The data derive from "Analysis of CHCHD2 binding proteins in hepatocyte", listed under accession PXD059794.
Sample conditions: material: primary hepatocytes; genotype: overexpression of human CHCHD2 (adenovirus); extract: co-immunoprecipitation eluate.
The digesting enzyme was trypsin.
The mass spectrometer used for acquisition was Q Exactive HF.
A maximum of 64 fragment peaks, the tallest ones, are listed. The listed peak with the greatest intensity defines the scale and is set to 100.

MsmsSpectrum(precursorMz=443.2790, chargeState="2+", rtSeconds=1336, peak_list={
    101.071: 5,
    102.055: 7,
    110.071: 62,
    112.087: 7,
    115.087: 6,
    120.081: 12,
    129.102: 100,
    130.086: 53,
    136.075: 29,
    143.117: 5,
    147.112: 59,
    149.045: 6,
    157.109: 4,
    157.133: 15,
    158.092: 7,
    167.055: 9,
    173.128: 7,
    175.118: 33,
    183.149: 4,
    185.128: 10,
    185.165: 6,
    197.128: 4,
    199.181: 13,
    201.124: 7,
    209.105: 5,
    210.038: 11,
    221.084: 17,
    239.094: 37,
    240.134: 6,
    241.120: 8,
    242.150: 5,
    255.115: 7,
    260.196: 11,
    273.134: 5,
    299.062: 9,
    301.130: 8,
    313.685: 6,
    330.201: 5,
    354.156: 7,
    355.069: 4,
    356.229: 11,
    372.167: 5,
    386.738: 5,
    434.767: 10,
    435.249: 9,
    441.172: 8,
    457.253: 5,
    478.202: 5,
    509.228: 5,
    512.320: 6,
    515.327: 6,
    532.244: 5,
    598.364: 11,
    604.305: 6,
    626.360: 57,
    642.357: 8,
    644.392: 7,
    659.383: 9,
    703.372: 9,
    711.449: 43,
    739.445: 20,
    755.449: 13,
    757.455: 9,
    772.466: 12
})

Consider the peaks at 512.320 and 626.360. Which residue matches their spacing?
Difference 114.040, in line with asparagine (N) (residue mass 114.043).

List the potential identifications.
LLRENLK [0.98]

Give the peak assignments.
imm. E 102.055
imm. R-NH3 112.087
y1-H2O 129.102
y1-NH3 130.086
y1 147.112
a2 199.181
y2 260.196
b5++ 313.685
y3-H2O 356.229
y6++ 386.738
prec-NH3++ 434.767
b4 512.320
a5 598.364
b5 626.360
y5-NH3 642.357
y5 659.383
a6 711.449
b6 739.445
y6-NH3 755.449
y6 772.466